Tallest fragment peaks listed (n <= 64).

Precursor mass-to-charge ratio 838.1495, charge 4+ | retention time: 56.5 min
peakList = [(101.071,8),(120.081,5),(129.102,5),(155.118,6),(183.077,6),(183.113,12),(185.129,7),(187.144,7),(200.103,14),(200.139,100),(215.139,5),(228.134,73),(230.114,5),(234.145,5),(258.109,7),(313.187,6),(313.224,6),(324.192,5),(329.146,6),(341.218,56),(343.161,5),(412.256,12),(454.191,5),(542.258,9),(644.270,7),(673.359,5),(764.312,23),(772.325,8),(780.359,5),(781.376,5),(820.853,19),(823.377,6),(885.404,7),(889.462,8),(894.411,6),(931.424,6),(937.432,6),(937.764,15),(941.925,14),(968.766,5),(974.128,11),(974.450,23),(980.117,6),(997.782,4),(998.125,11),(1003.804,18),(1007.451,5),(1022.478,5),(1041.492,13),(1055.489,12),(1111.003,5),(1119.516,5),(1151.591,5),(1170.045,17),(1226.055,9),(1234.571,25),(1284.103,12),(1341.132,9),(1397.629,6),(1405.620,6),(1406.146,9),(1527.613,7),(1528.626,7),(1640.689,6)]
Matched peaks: {"imm. Q": 101.071, "internal LA": 185.129, "internal AQ": 200.103, "a2": 200.139, "b2": 228.134, "internal TQ": 230.114, "internal QE": 258.109, "internal LAQ": 313.187, "a3": 313.224, "b3-NH3": 324.192, "internal AQE": 329.146, "b3": 341.218, "internal ENV": 343.161, "b4": 412.256, "y20+++": 780.359, "y14++": 820.853, "y21+++": 823.377, "y7": 885.404, "y23+++": 894.411, "y24+++": 937.432, "y24+++ 13C": 937.764, "y25+++": 980.117, "y26+++": 1003.804, "y27+++": 1041.492, "y18++": 1055.489, "y19-NH3++": 1111.003, "y19++": 1119.516, "y20++": 1170.045, "y21-NH3++": 1226.055, "y21++": 1234.571, "y22++": 1284.103, "y23++": 1341.132, "y24++": 1405.620, "y14": 1640.689}
Peptide call: NLLAQENVETQN(deam)LKLGSDMDHLQSC(cam)YSKL
Est. probability: 0.80
Not ruled out: NLLAQENVETQ(deam)NLKLGSDMDHLQSC(cam)YSKL (0.05)
The doubt is over which residue is modified.
Protein: Afadin- and alpha-actinin-binding protein (SSX2IP, Q9Y2D8); Taxon: Homo sapiens; Precursor neutral mass: 3348.569 Da

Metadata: The sample was prepared from Homo sapiens. Fragmentation | HCD.